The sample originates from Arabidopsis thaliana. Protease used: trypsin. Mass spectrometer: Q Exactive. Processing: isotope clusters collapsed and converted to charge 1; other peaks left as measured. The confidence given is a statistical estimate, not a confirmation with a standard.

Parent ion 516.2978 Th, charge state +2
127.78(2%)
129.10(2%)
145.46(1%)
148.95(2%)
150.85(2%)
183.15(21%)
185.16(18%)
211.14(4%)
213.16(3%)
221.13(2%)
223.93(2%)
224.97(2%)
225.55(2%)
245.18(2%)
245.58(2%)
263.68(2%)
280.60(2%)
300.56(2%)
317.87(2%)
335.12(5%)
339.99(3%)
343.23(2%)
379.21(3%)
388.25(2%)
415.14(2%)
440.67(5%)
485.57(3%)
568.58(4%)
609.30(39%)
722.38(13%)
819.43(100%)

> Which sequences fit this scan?
VIPLTEGFR (99%)

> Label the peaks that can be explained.
ion	m/z
y7	819.43
y5	609.30
int(IP-28)	183.15
a2	185.16
y6	722.38
int(IP)	211.14
y3	379.21
b2	213.16

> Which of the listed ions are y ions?
y3, y5, y6 and y7.

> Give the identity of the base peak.
The peak at m/z 819.43 belongs to y7, i.e. the last 7 residues (PLTEGFR), charge 1+.

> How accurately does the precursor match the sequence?
-0.1 ppm, based on a calculated m/z of 516.2978.